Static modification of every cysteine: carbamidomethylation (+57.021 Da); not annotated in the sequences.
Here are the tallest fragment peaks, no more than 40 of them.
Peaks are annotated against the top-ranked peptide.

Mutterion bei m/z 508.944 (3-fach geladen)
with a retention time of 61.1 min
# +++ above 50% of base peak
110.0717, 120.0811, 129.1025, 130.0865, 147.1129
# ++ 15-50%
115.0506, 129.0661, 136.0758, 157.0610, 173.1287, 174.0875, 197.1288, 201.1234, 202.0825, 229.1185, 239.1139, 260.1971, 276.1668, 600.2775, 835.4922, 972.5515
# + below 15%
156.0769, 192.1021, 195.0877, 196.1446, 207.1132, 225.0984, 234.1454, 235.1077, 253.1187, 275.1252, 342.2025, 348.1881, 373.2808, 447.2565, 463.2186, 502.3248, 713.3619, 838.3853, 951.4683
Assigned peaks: immonium H = 110.0717; y1 = 147.1129; y1-H2O = 129.1025; y1-NH3 = 130.0865; immonium F = 120.0811; y2 = 260.1971; a2 = 174.0875; VE internal = 229.1185; TH internal = 239.1139; b2 = 202.0825; y8 = 972.5515; SL-CO internal = 173.1287; SL internal = 201.1234; y7 = 835.4922; SFVE internal = 463.2186; HH internal = 275.1252; SF internal = 235.1077; SF-CO internal = 207.1132; y4 = 502.3248; y3 = 373.2808; VEI internal = 342.2025; HS internal = 225.0984
Peptide: NSLTHHSFVEIIK
P(correct): 0.99
PTMs: none
Molecular formula: C69H109N19O20
Calculated mass: 1523.8096 Da
Backbone bonds with an ion: 7 of 12
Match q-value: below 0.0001
Organism: Staphylococcus aureus
Observed mass: 1523.810 Da

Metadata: The sample was taken from Staphylococcus aureus. Recorded for this sample: strain: SA191REV (sequence type 239); material: cells; medium: LB. Digestion protease: trypsin. The measurements were made on Q Exactive HF.